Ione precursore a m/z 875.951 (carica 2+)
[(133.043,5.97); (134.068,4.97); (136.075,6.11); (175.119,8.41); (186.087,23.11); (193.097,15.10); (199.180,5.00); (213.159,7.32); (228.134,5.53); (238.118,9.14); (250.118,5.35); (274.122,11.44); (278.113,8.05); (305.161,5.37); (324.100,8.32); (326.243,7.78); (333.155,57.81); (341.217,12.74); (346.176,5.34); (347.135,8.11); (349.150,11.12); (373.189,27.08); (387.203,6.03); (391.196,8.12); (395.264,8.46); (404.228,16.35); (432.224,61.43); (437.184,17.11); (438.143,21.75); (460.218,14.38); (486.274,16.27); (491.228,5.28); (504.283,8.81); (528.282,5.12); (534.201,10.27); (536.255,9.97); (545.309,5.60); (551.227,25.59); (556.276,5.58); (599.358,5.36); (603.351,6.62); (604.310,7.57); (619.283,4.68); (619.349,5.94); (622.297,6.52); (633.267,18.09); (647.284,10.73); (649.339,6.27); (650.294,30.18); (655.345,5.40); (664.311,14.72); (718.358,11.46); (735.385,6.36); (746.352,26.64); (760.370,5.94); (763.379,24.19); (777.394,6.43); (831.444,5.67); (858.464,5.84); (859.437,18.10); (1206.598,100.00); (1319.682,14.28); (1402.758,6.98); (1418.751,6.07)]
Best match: [Carbamidomethyl]-AGFVIPVEISVYEDR
Certainty: low
Alternatives: none
Neutral mass: 1749.887 Da
Ions assigned: {"y1": 175.119, "y10": 1206.598, "y11": 1319.682, "y12": 1418.751, "b2": 186.087, "b3": 333.155, "b4": 432.224, "b5": 545.309, "a3": 305.161, "a4": 404.228, "Imm-Y": 136.075}

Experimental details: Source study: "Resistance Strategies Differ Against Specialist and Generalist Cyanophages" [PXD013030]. Sample details: organism: Synechococcus; treatment: uninfected. Proteins were digested with trypsin. Instrument used: Q Exactive. Fragmentation used: HCD.